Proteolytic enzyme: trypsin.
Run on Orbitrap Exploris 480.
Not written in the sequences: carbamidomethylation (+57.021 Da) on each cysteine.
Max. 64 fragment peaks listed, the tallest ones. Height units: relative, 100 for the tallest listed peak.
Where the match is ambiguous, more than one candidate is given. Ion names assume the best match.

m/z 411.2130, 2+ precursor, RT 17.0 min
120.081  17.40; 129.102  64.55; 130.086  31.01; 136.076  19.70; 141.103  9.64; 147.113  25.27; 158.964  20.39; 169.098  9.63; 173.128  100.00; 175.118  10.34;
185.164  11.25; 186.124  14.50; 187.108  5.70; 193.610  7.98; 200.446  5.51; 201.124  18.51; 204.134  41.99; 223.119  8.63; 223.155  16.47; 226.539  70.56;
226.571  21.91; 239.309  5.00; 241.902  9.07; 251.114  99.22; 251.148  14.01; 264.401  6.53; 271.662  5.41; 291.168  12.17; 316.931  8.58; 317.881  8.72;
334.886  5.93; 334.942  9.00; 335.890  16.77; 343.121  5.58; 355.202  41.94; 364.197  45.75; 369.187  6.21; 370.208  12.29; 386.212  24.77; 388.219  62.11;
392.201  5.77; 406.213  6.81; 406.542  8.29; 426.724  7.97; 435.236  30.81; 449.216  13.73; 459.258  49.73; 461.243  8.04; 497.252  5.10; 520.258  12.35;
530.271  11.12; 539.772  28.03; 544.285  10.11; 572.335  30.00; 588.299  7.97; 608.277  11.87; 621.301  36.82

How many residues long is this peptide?
9 residues long.

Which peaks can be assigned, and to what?
147.113 y1, 204.134 y2, 392.201 y4, 449.216 y5, 520.258 y6, 621.301 y7, 201.124 b2, 129.102 y1-H2O, 130.086 y1-NH3, 186.124 y2-H2O, 187.108 y2-NH3, 355.202 b4-H2O, 173.128 a2

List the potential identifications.
SITAGGMGK 99%

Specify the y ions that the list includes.
y1, y2, y4, y5, y6 and y7.

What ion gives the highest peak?
m/z 173.128 is labelled a2, which refers to the first 2 residues (SI), charge 1+, minus CO.

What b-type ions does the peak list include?
b2.